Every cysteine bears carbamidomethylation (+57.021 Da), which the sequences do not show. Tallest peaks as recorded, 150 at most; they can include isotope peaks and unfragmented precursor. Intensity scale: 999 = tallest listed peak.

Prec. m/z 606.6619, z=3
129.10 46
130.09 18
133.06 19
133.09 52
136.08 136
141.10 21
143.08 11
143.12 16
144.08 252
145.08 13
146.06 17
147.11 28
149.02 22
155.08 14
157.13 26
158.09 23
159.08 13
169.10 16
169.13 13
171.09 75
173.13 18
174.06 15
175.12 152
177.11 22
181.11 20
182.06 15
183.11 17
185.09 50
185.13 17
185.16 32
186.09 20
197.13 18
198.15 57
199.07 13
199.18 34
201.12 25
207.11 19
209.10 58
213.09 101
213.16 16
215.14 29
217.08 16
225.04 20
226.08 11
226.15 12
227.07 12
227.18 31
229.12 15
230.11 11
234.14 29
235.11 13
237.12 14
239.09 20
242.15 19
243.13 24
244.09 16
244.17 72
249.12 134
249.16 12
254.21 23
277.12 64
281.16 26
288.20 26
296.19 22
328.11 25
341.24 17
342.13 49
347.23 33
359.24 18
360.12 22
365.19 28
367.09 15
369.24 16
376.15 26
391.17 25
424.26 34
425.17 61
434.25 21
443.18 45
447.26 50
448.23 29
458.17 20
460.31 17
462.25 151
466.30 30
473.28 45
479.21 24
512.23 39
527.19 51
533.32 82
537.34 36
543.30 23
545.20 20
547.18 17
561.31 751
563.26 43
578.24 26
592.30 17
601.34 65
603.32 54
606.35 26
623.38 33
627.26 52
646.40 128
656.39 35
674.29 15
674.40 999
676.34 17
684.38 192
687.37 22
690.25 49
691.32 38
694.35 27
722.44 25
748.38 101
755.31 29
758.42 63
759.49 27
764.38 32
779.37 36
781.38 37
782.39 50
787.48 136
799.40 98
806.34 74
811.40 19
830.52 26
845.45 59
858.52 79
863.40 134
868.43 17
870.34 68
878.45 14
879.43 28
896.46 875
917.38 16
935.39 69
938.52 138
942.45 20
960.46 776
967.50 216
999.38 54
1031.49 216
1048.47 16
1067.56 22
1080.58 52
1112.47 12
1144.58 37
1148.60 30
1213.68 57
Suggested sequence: HAGPVVLIAPDM(ox)QNALR
Assignment confidence: 99%
Runners-up: n/a
Explained intensity: 63%
Observed mass: 1816.964 Da
Residues the ladder does not order: H1-A2, G3-V5
Ion assignments:
| m/z | ion |
|---|---|
| 141.10 | AP-CO internal |
| 155.08 | GP internal |
| 157.13 | IA-CO internal |
| 158.09 | y1-NH3 |
| 169.10 | AP internal |
| 169.13 | PV-CO internal |
| 175.12 | y1 |
| 181.11 | a2 |
| 185.09 | PD-CO internal |
| 185.13 | IA internal |
| 185.16 | VL-CO internal |
| 197.13 | PV internal |
| 199.18 | LI-CO internal |
| 209.10 | b2 |
| 213.09 | PD internal |
| 213.16 | VL internal |
| 227.18 | LI internal |
| 281.16 | b6(2+) |
| 288.20 | y2 |
| 296.19 | PVV internal |
| 359.24 | y3 |
| 360.12 | PDM(ox) internal |
| 434.25 | a5 |
| 462.25 | b5 |
| 473.28 | y4 |
| 533.32 | a6 |
| 543.30 | b6-H2O |
| 561.31 | b6 |
| 601.34 | y5 |
| 646.40 | a7 |
| 656.39 | b7-H2O |
| 674.40 | b7 |
| 684.38 | y6-CH4SO |
| 748.38 | y6 |
| 759.49 | a8 |
| 787.48 | b8 |
| 799.40 | y7-CH4SO |
| 830.52 | a9 |
| 858.52 | b9 |
| 863.40 | y7 |
| 896.46 | y8-CH4SO |
| 942.45 | y8-H2O |
| 960.46 | y8 |
| 967.50 | y9-CH4SO |
| 1031.49 | y9 |
| 1080.58 | y10-CH4SO |
| 1144.58 | y10 |

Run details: Digestion enzyme: trypsin. Instrument used: Q Exactive. Where isotope peaks gave a fragment's charge, it was converted to its singly charged m/z.